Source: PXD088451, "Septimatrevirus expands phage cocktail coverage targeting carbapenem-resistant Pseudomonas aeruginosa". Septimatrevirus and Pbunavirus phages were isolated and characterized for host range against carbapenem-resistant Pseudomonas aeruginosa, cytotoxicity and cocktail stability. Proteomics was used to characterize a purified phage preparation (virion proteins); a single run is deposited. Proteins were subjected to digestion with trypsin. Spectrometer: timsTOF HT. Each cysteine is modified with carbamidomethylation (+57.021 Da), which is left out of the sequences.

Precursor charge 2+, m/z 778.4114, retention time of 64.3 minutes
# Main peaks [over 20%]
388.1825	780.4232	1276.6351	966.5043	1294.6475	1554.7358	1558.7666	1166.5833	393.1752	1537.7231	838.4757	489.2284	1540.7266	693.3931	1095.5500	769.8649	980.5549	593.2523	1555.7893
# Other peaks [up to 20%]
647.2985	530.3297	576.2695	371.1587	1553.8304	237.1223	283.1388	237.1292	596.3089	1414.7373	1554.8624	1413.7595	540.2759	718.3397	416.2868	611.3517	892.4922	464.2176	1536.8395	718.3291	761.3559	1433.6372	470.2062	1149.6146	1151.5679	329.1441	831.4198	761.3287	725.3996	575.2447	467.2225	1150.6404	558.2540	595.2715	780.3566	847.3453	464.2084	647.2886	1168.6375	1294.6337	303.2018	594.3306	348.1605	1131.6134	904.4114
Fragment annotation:
- 388.1825: y4
- 489.2284: y5
- 576.2695: y6
- 647.2985: y7
- 718.3397: y8
- 831.4198: y9
- 1413.7595: y15
- 611.3517: b7
- 725.3996: b8
- 838.4757: b9
- 980.5549: b11
- 1168.6375: b13
- 371.1587: y4-NH3
- 558.2540: y6-H2O
- 594.3306: b7-NH3
- 892.4922: b10-NH3
- 1150.6404: b13-H2O
- 283.1388: int PQG
Proposed peptide: AALGANINLAASTPQGS
Confidence: very high
Elemental formula: C65H110N20O24
Calculated monoisotopic mass: 1554.8002 Da
Mass error: +5.2 ppm
Explained intensity: 26%
Bonds covered: 8 of 16
Measured neutral mass: 1554.808 Da